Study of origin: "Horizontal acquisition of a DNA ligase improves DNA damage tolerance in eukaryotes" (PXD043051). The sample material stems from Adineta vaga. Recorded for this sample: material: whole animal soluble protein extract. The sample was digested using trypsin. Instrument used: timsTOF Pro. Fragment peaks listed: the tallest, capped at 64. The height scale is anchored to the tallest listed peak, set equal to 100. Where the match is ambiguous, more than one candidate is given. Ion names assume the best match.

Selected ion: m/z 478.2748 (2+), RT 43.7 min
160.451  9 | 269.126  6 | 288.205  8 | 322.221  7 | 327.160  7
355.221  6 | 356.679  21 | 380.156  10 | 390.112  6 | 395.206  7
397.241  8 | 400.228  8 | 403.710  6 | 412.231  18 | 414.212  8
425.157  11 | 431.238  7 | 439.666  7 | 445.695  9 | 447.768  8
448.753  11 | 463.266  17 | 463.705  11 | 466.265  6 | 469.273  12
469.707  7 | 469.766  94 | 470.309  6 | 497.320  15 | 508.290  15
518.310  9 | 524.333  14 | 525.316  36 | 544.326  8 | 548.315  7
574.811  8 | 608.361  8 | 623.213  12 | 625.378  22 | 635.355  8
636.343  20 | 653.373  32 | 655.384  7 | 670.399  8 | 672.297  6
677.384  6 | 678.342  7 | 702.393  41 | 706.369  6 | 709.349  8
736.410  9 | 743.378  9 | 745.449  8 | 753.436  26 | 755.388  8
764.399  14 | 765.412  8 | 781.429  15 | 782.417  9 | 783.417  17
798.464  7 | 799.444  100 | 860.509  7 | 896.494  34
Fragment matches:
431.238 → y(3)
544.326 → y(4)
702.393 → y(6)
799.444 → y(7)
400.228 → y(7)^2+
412.231 → b(4)
525.316 → b(5)
653.373 → b(6)
781.429 → b(7)
414.212 → y(3)-NH3
782.417 → y(7)-NH3
395.206 → b(4)-NH3
508.290 → b(5)-NH3
635.355 → b(6)-H2O
636.343 → b(6)-NH3
764.399 → b(7)-NH3
497.320 → a(5)
625.378 → a(6)
753.436 → a(7)
469.273 → parent-H2O^2+
469.766 → parent-NH3^2+
Match: RPSAIQQR, probability 0.99
PTMs: none
Precursor error: -0.9 ppm
Intensity explained: 56%
Specificity: one end was not made by the enzyme
Stretches of unproven order: S3-A4